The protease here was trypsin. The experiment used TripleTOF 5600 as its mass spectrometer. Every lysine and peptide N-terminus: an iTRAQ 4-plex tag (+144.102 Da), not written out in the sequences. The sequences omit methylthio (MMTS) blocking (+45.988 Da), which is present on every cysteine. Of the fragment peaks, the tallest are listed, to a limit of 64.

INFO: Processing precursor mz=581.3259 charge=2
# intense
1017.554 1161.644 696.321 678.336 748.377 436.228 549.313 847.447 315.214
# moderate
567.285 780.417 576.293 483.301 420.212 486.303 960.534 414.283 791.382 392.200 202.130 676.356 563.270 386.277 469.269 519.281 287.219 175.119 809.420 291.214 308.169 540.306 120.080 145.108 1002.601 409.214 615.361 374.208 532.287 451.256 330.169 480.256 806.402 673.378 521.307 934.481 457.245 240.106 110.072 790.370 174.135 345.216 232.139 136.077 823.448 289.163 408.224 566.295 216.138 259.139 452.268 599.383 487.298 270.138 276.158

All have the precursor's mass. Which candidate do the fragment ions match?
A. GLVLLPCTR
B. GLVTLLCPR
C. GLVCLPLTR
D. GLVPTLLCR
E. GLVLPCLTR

C, which is GLVCLPLTR. The b and y ions that match come to 7 for A, 7 for B, 11 for C, 7 for D and 7 for E.

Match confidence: confident, 99%
Fragment assignments: 175.12 (y(1)) | 486.30 (y(4)) | 599.38 (y(5)) | 748.38 (y(6)) | 847.45 (y(7)) | 960.53 (y(8)) | 202.13 (b(1)) | 315.21 (b(2)) | 414.28 (b(3)) | 563.27 (b(4)) | 676.36 (b(5)) | 259.14 (y(2)-NH3) | 469.27 (y(4)-NH3) | 174.14 (a(1)) | 287.22 (a(2)) | 145.11 (tag ion)